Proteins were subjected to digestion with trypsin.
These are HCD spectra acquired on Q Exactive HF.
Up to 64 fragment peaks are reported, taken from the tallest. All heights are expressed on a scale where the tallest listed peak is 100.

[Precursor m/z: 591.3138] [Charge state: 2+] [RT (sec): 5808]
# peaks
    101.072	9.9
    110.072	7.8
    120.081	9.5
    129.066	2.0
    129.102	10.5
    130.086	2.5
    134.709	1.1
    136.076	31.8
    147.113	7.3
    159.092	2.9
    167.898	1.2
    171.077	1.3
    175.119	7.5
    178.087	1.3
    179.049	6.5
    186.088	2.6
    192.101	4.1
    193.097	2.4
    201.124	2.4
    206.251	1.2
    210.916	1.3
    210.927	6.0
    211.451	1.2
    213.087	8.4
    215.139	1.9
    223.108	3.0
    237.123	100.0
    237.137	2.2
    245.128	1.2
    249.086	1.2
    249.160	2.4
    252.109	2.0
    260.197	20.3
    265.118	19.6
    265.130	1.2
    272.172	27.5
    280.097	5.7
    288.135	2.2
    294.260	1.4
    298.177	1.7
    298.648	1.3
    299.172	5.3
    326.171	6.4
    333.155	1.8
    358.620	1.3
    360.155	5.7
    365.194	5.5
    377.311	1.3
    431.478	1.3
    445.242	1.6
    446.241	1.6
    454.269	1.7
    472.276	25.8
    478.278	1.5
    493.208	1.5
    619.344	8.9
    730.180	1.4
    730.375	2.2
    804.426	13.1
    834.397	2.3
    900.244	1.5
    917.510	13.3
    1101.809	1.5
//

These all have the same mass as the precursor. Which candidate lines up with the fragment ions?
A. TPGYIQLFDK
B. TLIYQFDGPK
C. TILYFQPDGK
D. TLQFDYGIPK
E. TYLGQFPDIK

Candidate E: TYLGQFPDIK.

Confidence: 0.99
Peak annotations: y1 (147.11); y2 (260.20); y4 (472.28); y5 (619.34); y7 (804.43); y8 (917.51); b2 (265.12); y1-H2O (129.10); y1-NH3 (130.09); y4-H2O (454.27); y6-NH3 (730.38); a2 (237.12); internal GQ (186.09); internal PD (213.09); internal FP (245.13); internal LGQ (299.17); internal PDI (326.17); internal GQF (333.16); internal FPD (360.16); internal LGQF (446.24); Imm-Q (101.07); Imm-F (120.08); Imm-Y (136.08)